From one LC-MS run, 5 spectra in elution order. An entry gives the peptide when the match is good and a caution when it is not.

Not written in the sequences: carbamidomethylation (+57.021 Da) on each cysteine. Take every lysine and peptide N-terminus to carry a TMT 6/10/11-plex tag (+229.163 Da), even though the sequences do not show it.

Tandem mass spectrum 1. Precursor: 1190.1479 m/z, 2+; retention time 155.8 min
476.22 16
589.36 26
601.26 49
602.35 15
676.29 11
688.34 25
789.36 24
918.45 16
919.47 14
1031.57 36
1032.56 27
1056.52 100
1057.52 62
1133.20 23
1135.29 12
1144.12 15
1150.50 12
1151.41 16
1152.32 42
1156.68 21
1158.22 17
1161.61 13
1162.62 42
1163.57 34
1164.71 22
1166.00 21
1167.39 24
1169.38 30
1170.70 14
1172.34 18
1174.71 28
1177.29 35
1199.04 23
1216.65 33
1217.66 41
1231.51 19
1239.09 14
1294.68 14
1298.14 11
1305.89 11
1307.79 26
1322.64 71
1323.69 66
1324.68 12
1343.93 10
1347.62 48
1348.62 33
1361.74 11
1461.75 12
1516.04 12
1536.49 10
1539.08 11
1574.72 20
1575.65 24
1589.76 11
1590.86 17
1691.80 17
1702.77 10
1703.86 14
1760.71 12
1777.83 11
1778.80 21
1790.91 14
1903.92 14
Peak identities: no assignments
Possible identities: unidentified

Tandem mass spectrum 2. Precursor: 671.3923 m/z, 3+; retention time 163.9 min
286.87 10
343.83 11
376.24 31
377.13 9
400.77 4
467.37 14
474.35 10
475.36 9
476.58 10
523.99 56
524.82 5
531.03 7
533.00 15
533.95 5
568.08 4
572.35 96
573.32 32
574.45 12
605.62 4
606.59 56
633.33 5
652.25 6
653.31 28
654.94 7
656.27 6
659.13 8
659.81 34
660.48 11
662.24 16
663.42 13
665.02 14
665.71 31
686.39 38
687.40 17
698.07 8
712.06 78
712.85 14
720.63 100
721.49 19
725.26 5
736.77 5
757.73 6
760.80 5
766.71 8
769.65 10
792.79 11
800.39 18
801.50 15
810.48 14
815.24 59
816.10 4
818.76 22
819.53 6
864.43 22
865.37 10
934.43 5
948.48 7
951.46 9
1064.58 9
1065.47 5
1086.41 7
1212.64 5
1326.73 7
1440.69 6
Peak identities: y1 376.24 | y3 572.35 | y3(2+) 286.87 | y4 686.39 | y4(2+) 343.83 | y5 800.39 | y5(2+) 400.77 | y6(2+) 474.35 | y7(2+) 531.03 | b6 864.43 | b7 951.46 | b7(2+) 476.58 | b8 1064.58 | b8(2+) 533.00 | b9(2+) 606.59 | b11(2+) 720.63 | b13(2+) 818.76 | b4-H2O 662.24 | b7-H2O(2+) 467.37 | b8-H2O(2+) 523.99 | a4 652.25 | prec-H2O(3+) 665.02 | y1 13C 377.13 | y3 13C 573.32 | y4 13C 687.40 | b6 13C 865.37 | b8 13C 1065.47
Possible identities: {"SLYSAISLFNNPVK as its M+1 isotope": "75%", "SLYSAISLFN[Deamidated]NPVK": "10%"}
Deamidation and a 13C precursor both add about 1 Da.

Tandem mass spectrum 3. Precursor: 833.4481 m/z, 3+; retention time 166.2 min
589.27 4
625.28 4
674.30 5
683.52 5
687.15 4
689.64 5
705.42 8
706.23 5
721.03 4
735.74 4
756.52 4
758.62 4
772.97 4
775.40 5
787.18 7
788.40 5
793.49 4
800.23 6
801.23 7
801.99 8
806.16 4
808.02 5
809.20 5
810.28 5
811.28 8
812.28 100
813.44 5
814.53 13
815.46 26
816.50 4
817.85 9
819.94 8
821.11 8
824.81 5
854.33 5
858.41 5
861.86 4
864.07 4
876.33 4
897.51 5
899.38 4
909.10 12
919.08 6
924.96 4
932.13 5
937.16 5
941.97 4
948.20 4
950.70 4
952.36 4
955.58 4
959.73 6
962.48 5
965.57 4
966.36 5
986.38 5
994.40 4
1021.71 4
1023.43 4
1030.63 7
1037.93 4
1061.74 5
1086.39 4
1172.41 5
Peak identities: no assignments
Possible identities: no reliable match

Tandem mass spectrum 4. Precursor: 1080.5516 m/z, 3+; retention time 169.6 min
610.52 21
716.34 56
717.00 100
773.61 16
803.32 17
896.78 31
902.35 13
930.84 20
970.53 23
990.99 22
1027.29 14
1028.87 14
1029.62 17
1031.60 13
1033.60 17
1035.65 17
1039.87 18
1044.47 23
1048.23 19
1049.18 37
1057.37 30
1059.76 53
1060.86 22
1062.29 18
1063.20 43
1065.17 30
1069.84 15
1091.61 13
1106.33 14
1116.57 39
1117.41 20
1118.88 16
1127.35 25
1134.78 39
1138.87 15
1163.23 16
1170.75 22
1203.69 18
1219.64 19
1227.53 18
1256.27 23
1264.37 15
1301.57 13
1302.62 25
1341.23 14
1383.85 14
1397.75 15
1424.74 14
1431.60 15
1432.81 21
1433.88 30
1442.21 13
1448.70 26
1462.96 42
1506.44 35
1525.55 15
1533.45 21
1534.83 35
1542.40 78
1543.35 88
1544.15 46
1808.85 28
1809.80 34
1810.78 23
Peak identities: y8 1029.62 | y9 1116.57 | y11 1301.57 | y12 1448.70 | y15 1808.85 | y24(2+) 1433.88 | b6 803.32 | b9 1219.64 | b9(2+) 610.52 | b11(2+) 716.34 | b12(2+) 773.61 | b14(2+) 896.78 | b18(2+) 1106.33 | b19(2+) 1134.78 | b25(2+) 1432.81 | y10-NH3 1227.53 | b11 or y12-NH3 1431.60 | y9 13C 1117.41 | y15 13C 1809.80
Possible identities: {"SGPFGQIFRPDNFVFGQSGAGNN[Ammonia-loss]WAK": "20%", "SGPFGQIFRPDNFVFGQSGAGN[Ammonia-loss]NWAK": "20%"}
The peaks do not settle the modification site.

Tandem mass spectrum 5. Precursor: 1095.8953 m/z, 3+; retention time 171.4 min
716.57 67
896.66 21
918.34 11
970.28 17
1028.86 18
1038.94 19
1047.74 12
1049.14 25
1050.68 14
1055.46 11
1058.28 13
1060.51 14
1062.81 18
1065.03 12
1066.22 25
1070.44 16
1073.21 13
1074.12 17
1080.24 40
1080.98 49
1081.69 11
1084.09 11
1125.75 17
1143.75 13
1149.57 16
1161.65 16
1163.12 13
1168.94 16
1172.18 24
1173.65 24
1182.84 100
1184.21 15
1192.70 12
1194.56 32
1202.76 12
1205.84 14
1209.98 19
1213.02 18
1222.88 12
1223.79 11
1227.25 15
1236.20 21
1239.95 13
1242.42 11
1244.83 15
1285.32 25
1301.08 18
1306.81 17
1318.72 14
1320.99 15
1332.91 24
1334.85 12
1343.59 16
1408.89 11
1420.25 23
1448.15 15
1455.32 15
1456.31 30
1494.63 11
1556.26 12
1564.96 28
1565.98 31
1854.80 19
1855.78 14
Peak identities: y6 918.34 | y11 1332.91 | y15 1854.80 | y20(2+) 1242.42 | y22(2+) 1334.85 | b11(2+) 716.57 | b17(2+) 1070.44 | b19(2+) 1149.57 | b21(2+) 1213.02 | b24(2+) 1420.25 | y15 13C 1855.78
Possible identities: {"SGPFGQLFRPDN[Deamidated]FIFGQTGAGNNWAK": "20%", "SGPFGQLFRPDNFIFGQ[Deamidated]TGAGNNWAK": "10%"}
The peaks do not settle the modification site.

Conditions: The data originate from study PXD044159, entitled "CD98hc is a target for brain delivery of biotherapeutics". Taxonomy: Homo sapiens. Enzymatic digestion was performed using trypsin. The instrument in this experiment was Orbitrap Fusion; ions were fragmented by CID. Fragment masses are of low resolution, good to about 0.5 m/z.